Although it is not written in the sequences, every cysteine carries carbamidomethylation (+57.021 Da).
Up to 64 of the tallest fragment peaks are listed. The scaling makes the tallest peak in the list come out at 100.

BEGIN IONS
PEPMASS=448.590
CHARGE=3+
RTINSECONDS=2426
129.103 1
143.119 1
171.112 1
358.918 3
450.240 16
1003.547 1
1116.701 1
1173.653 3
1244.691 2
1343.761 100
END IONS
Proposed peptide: VAAVKAPGFGDRR
Probability correct: 90%
Modified residues: none
Calculated monoisotopic mass: 1342.7470 Da
Observed mass: 1342.748 Da
Ion assignments:
| m/z | ion |
|---|---|
| 1003.547 | y9+ |
| 1173.653 | y11+ +AV |
| 1244.691 | y12+ +A |
| 171.112 | b2+ +VA |
| 143.119 | a2+ |
| 1343.761 | prec+ |

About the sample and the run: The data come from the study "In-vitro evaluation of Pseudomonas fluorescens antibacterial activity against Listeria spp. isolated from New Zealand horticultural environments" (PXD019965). Sample species: Pseudomonas fluorescens. Sample conditions: material: cells; medium: BHI broth; time: 24 h growth; extract: whole-cell lysate, tryptic digest. The enzyme used for digestion was trypsin. Acquisition was done on TripleTOF 6600.